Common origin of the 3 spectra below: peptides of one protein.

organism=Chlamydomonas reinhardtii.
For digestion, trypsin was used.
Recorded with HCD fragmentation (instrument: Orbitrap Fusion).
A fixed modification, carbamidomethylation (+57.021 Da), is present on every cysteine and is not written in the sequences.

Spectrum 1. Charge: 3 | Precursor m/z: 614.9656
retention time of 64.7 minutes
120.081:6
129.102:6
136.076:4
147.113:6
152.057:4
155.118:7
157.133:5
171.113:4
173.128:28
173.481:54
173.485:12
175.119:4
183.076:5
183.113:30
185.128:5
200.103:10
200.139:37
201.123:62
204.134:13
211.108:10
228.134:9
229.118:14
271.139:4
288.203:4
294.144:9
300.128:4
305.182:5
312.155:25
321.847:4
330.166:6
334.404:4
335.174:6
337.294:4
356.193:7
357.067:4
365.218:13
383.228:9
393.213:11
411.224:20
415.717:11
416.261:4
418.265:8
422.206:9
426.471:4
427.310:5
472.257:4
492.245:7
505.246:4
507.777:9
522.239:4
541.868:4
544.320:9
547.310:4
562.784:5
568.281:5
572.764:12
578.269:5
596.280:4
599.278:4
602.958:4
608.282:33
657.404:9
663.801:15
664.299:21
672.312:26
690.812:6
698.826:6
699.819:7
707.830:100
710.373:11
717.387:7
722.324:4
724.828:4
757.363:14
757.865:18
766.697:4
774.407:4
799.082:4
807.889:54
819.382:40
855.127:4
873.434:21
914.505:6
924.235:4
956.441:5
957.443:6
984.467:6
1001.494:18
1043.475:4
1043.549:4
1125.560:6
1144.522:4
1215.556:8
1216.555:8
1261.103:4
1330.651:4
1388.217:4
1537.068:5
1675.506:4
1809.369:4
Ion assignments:
mz,ion
129.102,y_1-18
147.113,y_1
171.113,int. VA
200.103,int. AQ
201.123,a_2
204.134,y_2
211.108,b_2-18
229.118,b_2
271.139,int. AQA
312.155,b_3-18
330.166,b_3
335.174,y_3
411.224,b_4-18
422.206,y_4
505.246,y_14^3+
522.239,y_9^2+
572.764,y_10^2+
599.278,y_11-18^2+
608.282,y_5
663.801,y_12-17^2+
664.299,y_12-17^2+ 13C
672.312,y_12^2+
698.826,y_13-18^2+
707.830,y_13^2+
722.324,y_6
757.363,y_14^2+
757.865,y_14^2+ 13C
807.889,y_15^2+
819.382,y_7
956.441,y_8
957.443,y_8 13C
1043.475,y_9
1144.522,y_10
1215.556,y_11
1216.555,y_11 13C
Call: EVTVAQATSHPNWSMGK
Assignment confidence: near certain

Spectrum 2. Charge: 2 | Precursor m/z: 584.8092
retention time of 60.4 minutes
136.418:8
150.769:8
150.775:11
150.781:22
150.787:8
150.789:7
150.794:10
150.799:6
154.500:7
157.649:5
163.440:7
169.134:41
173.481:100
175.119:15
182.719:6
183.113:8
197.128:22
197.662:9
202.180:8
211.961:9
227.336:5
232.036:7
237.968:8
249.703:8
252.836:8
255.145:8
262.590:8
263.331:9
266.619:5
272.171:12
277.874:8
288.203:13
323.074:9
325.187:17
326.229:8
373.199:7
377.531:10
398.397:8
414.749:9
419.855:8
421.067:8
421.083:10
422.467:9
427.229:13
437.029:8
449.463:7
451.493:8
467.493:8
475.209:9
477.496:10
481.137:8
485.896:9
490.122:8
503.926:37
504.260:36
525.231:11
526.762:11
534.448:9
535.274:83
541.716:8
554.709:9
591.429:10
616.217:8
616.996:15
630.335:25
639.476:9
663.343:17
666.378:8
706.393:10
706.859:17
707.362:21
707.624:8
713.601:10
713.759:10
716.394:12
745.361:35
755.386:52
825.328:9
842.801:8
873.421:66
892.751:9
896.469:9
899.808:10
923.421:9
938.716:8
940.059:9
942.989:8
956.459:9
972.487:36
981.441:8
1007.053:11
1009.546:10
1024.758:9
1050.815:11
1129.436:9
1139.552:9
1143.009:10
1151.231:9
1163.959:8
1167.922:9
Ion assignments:
mz,ion
169.134,a_2
175.119,y_1
197.128,b_2
255.145,y_2-17
272.171,y_2
325.187,int. PVQ
526.762,y_9-17^2+
535.274,y_9^2+
630.335,y_5
745.361,y_6
873.421,y_7
972.487,y_8
Call: VPVQDATWPR
Assignment confidence: near certain

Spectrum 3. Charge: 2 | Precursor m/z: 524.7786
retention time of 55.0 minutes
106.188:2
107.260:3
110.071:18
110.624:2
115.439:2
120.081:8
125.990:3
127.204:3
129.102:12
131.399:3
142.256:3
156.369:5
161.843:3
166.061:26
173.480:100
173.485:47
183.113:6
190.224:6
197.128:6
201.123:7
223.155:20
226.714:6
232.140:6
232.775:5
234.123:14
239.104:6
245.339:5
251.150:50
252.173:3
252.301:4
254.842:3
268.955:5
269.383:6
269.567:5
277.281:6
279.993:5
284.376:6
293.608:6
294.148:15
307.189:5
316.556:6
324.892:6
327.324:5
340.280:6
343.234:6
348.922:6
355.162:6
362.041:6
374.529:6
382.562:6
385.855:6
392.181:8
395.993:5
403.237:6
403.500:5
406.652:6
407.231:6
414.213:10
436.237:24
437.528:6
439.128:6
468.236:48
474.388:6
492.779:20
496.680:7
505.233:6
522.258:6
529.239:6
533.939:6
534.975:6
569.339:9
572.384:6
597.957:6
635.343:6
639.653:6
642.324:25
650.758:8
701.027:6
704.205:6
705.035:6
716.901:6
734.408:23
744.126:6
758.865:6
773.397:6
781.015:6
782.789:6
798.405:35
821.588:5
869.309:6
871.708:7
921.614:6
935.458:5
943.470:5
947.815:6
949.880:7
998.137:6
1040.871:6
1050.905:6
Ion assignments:
mz,ion
110.071,H immonium
129.102,y_1-18
223.155,a_2
251.150,b_2
294.148,y_2
343.234,y_3-64
392.181,int. YLD
407.231,y_3
414.213,b_3
436.237,y_7-64^2+
468.236,y_7^2+
492.779,p-64^2+
505.233,y_4-17
522.258,y_4
529.239,int. HYLD
635.343,y_5
642.324,b_5
734.408,y_6-64
798.405,y_6
935.458,y_7
Call: IHYLDIM[Oxidation]K
Assignment confidence: near certain

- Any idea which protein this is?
  1-deoxy-D-xylulose-5-phosphate reductoisomerase (CHLRE_12g546050v5, A0A2K3D6J2).

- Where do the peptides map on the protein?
  EVTVAQATSHPNWSMGK (244-260), VPVQDATWPR (334-343), IHYLDIMK (398-405).

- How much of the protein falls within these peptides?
  Sequence coverage: 35/455 residues, 8%.